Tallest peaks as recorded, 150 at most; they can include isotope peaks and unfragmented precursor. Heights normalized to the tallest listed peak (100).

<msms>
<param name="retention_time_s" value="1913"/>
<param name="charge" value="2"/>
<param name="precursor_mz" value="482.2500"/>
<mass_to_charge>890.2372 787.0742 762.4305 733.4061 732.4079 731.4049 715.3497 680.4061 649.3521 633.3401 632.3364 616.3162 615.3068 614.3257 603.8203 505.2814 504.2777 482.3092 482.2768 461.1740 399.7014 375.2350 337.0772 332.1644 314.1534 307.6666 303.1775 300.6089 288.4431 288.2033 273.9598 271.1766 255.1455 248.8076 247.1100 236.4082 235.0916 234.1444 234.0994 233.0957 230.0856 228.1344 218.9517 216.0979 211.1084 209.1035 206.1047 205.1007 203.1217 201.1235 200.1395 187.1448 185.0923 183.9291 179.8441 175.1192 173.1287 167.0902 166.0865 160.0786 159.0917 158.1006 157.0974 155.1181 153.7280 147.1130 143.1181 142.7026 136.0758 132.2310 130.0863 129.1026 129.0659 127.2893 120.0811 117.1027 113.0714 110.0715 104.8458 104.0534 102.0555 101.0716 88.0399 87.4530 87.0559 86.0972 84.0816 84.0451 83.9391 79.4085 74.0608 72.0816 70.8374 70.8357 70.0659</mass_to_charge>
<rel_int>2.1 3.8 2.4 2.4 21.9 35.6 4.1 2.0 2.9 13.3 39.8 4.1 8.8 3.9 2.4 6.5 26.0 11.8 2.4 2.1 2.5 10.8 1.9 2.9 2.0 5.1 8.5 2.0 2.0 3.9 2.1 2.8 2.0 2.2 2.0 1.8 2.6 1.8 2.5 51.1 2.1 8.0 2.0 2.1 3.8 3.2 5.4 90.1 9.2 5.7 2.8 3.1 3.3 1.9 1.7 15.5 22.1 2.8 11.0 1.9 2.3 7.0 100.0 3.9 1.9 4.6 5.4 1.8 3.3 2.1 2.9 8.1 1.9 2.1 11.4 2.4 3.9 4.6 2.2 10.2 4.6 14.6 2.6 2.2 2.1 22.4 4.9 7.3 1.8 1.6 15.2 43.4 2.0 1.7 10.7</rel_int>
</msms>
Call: TMVQESLR
How sure: almost certain
Formula: C39H70N12O14S | Monoisotopic mass: 962.4855 Da | Intensity explained: 61% | Cleavages seen: 6 of 7 | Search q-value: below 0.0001 | Precursor neutral mass: 962.485 Da | Residues whose order the peaks leave open: T1-M2
Fragment ions: 72.0816: imm. V, 74.0608: a1, 84.0451: imm. E-H2O, 86.0972: imm. L/I, 101.0716: imm. Q, 102.0555: imm. E, 104.0534: imm. M, 173.1287: internal-SL-CO, 175.1192: y1, 200.1395: internal-VQ-CO, 201.1235: internal-SL, 205.1007: a2, 206.1047: a2 iso1, 228.1344: internal-VQ, 233.0957: b2, 234.0994: b2 iso1, 271.1766: y2-NH3, 288.2033: y2, 307.6666: y5-H2O^2+, 314.1534: b3-H2O, 332.1644: b3, 375.2350: y3, 504.2777: y4, 505.2814: y4 iso1, 614.3257: y5-H2O, 615.3068: y5-NH3, 632.3364: y5, 633.3401: y5 iso1, 731.4049: y6, 732.4079: y6 iso1, 733.4061: y6 iso2

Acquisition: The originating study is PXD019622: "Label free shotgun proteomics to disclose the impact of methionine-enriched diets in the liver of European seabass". Source organism: Dicentrarchus labrax. Conditions of this sample: material: liver; time: 85 days of feeding. The digesting enzyme was trypsin. Instrument | Q Exactive.